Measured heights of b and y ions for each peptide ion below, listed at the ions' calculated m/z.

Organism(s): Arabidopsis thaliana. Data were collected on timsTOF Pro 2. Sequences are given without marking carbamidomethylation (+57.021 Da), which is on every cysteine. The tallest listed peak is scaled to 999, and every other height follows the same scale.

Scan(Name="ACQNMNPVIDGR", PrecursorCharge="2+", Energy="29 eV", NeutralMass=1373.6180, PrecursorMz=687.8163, peakList=[(232.075, 55, "b2"), (460.251, 524, "y4"), (474.177, 445, "b4"), (605.217, 962, "b5"), (656.373, 999, "y6"), (719.260, 719, "b6"), (770.416, 305, "y7"), (901.456, 469, "y8"), (1143.557, 548, "y10")])

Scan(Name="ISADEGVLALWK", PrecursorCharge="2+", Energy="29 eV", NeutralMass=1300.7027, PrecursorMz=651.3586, peakList=[(333.192, 484, "y2"), (387.187, 446, "b4"), (446.276, 999, "y3"), (517.313, 177, "y4"), (630.397, 338, "y5"), (672.320, 330, "b7"), (786.487, 722, "y7"), (915.530, 438, "y8"), (1030.557, 377, "y9"), (1101.594, 630, "y10"), (1188.626, 561, "y11")])

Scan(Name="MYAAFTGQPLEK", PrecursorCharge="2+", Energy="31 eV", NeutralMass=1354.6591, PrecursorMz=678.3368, peakList=[(366.148, 219, "b3"), (437.185, 690, "b4"), (486.292, 731, "y4"), (584.254, 569, "b5"), (614.351, 89, "y5"), (671.372, 999, "y6"), (772.420, 991, "y7"), (870.381, 479, "b8"), (919.488, 374, "y8"), (990.525, 471, "y9"), (1061.563, 747, "y10"), (1209.561, 455, "b11")])

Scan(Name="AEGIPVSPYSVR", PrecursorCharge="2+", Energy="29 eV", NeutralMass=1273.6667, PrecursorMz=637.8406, peakList=[(258.108, 448, "b3"), (371.193, 175, "b4"), (621.336, 445, "y5"), (708.367, 387, "y6"), (904.489, 999, "y8"), (1074.594, 113, "y10")])

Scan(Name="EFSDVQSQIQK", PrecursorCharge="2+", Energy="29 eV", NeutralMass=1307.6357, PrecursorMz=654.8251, peakList=[(479.177, 328, "b4"), (516.314, 452, "y4"), (578.246, 759, "b5"), (603.346, 503, "y5"), (731.405, 999, "y6"), (830.473, 387, "y7"), (945.500, 452, "y8"), (1032.532, 481, "y9"), (1034.479, 445, "b9"), (1162.537, 262, "b10")])

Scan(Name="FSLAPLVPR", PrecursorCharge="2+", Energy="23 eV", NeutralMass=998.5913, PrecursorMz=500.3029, peakList=[(272.172, 961, "y2"), (348.192, 999, "b3"), (419.229, 721, "b4"), (484.324, 759, "y4"), (581.377, 413, "y5"), (652.414, 676, "y6"), (765.498, 458, "y7"), (852.530, 789, "y8")])

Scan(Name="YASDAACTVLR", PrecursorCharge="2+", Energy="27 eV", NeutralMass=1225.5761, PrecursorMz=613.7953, peakList=[(322.140, 338, "b3"), (488.319, 284, "y4"), (508.204, 320, "b5"), (579.241, 68, "b6"), (648.350, 402, "y5"), (719.387, 260, "y6"), (790.424, 142, "y7"), (905.451, 249, "y8"), (992.483, 999, "y9"), (1063.520, 260, "y10")])

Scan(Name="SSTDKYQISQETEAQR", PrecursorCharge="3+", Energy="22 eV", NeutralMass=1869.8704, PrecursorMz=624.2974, peakList=[(303.178, 427, "y2"), (374.215, 958, "y3"), (405.685, 999, "b7++"), (474.723, 407, "y8++"), (503.257, 469, "y4"), (604.305, 393, "y5"), (634.294, 179, "b11++"), (733.348, 703, "y6"), (810.363, 296, "b7"), (861.406, 593, "y7"), (923.447, 730, "b8"), (948.438, 606, "y8"), (1010.479, 820, "b9"), (1061.522, 503, "y9"), (1138.537, 289, "b10")])

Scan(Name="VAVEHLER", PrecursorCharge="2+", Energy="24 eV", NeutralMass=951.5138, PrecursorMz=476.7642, peakList=[(270.181, 731, "b3"), (304.162, 898, "y2"), (399.224, 434, "b4"), (417.246, 608, "y3"), (536.283, 956, "b5"), (554.305, 666, "y4"), (683.347, 695, "y5"), (782.416, 883, "y6"), (853.453, 999, "y7")])

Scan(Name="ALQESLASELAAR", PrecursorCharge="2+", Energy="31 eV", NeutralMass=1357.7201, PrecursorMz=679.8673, peakList=[(246.156, 493, "y2"), (317.193, 790, "y3"), (430.277, 607, "y4"), (529.262, 493, "b5"), (646.352, 999, "y6"), (717.389, 851, "y7"), (830.473, 526, "y8"), (917.505, 607, "y9"), (929.457, 425, "b9"), (1046.548, 682, "y10"), (1174.606, 972, "y11")])